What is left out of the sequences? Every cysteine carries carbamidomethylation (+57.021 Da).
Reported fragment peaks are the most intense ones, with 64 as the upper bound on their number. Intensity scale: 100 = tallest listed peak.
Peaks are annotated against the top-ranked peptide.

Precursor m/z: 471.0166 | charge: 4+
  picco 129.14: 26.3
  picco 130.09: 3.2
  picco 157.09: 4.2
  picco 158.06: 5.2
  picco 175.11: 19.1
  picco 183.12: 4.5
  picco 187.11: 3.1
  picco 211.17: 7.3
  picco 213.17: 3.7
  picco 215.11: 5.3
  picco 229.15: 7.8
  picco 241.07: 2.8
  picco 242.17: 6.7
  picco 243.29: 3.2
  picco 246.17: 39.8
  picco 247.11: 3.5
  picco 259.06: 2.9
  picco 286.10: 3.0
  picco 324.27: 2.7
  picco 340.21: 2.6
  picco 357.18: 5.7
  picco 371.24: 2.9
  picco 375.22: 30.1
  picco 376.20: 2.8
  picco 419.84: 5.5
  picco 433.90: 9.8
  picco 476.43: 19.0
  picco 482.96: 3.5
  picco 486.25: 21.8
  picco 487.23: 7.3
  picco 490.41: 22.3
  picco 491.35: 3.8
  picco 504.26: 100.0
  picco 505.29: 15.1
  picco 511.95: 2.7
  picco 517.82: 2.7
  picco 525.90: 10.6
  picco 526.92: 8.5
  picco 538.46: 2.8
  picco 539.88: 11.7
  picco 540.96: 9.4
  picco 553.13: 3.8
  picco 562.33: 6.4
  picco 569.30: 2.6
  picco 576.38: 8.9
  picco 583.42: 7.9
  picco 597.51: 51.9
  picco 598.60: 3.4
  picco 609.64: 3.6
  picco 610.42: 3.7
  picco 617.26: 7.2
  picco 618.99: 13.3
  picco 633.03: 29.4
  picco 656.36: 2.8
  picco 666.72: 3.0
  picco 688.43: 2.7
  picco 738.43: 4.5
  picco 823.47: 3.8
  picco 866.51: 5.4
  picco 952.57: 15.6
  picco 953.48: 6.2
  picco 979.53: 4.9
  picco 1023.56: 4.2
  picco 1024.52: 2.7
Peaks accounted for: 175.11 -> y1 +R, 246.17 -> y2 +A, 375.22 -> y3 +E, 504.26 -> y4 +E, 617.26 -> y5 +I, 688.43 -> y6 +A, 242.17 -> b2 +LK, 371.24 -> b3 +E, 656.36 -> b5 +ER, 866.51 -> b7 +PL, 433.90 -> b7 2+, 979.53 -> b8 +I, 490.41 -> b8 2+, 539.88 -> b9 2+ +V, 597.51 -> b10 2+ +D, 633.03 -> b11 2+ +A, 157.09 -> y1-H2O, 158.06 -> y1-NH3, 229.15 -> y2-NH3, 357.18 -> y3-H2O, 486.25 -> y4-H2O, 376.20 -> y3 M+1, 505.29 -> y4 M+1
Call: LKEERPLIVDAIEEAR [secure, 99%]
Modified residues: none | Mass error: +0.3 ppm | Intensity explained: 63% | Cleavages seen: 12 of 15 | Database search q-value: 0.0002 | From protein: Transcription elongation factor GreA (greA, A0ABU5LNF1) | Location: 24-39 | Measured neutral mass: 1880.037 Da | Stretches of unproven order: L1-K2, E4-R5, P6-L7

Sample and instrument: The study covers Rhizobium sp. Leaf68 and Sphingomonas sp. Leaf257. Proteins were digested with trypsin. Which instrument and fragmentation? Orbitrap Fusion and HCD. Expect fragment mass errors of up to 0.5 m/z.